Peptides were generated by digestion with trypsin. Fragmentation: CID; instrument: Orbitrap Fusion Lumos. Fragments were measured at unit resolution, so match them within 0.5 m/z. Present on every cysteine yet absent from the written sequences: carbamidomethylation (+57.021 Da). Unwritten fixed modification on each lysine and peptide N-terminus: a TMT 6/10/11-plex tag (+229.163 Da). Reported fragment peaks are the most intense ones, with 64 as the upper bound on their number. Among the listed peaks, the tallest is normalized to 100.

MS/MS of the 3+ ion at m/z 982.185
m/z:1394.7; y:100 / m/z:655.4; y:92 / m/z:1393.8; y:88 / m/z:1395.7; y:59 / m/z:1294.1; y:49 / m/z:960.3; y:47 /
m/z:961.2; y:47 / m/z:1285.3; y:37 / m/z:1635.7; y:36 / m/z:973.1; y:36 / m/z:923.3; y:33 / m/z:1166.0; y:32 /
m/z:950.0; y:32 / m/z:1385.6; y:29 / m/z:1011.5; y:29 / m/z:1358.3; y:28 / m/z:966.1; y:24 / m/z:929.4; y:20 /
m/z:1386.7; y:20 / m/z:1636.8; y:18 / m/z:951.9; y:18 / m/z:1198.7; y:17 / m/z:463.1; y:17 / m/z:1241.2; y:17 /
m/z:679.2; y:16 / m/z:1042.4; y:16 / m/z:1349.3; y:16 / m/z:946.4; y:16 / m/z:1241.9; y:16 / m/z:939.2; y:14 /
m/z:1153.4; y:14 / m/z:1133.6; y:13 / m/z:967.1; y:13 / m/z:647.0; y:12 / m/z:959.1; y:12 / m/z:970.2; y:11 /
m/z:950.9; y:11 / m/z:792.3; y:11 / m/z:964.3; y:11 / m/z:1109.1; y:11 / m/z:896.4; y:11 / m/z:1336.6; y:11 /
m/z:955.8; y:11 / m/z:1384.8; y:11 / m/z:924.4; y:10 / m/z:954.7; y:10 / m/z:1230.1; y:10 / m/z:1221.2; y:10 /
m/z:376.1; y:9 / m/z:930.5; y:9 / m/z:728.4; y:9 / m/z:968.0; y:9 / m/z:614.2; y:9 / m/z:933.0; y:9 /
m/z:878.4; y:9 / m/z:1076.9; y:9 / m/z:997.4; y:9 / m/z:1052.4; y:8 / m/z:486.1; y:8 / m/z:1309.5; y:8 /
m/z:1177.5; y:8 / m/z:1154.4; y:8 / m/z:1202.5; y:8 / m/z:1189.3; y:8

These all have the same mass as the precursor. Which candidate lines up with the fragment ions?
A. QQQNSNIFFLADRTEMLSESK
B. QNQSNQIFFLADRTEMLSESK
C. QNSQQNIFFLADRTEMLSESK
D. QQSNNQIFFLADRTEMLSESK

Answer: A

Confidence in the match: 0.99
Fragment ions: 655.4 -> y9²⁺ | 1294.1 -> y20²⁺ | 1285.3 -> b20²⁺ | 1635.7 -> b12 | 923.3 -> y6 | 1166.0 -> y18²⁺ | 1011.5 -> b15²⁺ | 929.4 -> b6 | 1636.8 -> b12 iso1 | 951.9 -> y14²⁺ | 463.1 -> y2 | 679.2 -> y4 | 1042.4 -> b7 | 1241.9 -> b19²⁺ | 1153.4 -> y8 | 1133.6 -> b17²⁺ | 792.3 -> y5 | 1109.1 -> y17²⁺ | 896.4 -> b13²⁺ | 1336.6 -> b9 | 924.4 -> y6 iso1 | 1230.1 -> y19²⁺ | 1221.2 -> y19-H2O²⁺ | 376.1 -> y1 | 930.5 -> b6 iso1 | 728.4 -> b4 | 614.2 -> b3 | 878.4 -> y13²⁺ | 1076.9 -> b16²⁺ | 1052.4 -> y7 | 486.1 -> b2 | 1309.5 -> y9 | 1177.5 -> b18²⁺ | 1154.4 -> y8 iso1 | 1189.3 -> b8